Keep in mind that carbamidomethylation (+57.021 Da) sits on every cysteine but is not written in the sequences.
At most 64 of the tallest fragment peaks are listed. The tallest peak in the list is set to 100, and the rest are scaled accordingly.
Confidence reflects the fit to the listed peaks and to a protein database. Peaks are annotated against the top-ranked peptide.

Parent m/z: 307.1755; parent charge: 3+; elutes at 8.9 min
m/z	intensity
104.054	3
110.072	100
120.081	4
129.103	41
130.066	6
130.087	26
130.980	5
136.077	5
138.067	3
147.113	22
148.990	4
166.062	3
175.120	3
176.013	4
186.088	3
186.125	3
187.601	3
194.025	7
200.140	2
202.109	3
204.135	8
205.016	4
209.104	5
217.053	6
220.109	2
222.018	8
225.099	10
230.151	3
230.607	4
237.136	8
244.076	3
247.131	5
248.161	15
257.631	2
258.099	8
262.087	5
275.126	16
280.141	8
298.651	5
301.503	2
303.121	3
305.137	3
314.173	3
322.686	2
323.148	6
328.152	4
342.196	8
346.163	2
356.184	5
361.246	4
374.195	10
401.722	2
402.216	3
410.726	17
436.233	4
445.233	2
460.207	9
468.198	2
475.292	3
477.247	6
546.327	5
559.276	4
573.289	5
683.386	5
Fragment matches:
- immonium H, 110.072
- y1-H2O, 129.103
- y1-NH3, 130.087
- y1, 147.113
- internal AN, 186.088
- b3²⁺, 187.601
- internal HA, 209.104
- y2-H2O, 230.151
- b2, 237.136
- internal HH-CO, 247.131
- y2, 248.161
- internal HH, 275.126
- b5²⁺, 280.141
- precursor-NH3³⁺, 301.503
- internal HAN, 323.148
- y6²⁺, 342.196
- internal HHA, 346.163
- b3-H2O, 356.184
- y3, 361.246
- b3, 374.195
- y7-H2O²⁺, 401.722
- y7-NH3²⁺, 402.216
- y7²⁺, 410.726
- internal HANL, 436.233
- b4, 445.233
- internal HHAN, 460.207
- y4, 475.292
- y5, 546.327
- b5, 559.276
- y6, 683.386
Best match: VHHANLTK
Confidence: confident, 99%
Modifications: none
Intensity explained: 70%
Bond coverage: 7 of 7
Protein match: CXADR-like membrane protein (CLMP, Q9H6B4)
Location: 348-355
Neutral mass: 918.505 Da

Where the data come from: The sample derives from Homo sapiens. The sample: material: cells; extract: HLA class I bound peptides (immunoprecipitation); fraction: SCX fraction 3. Fragmentation was done with HCD.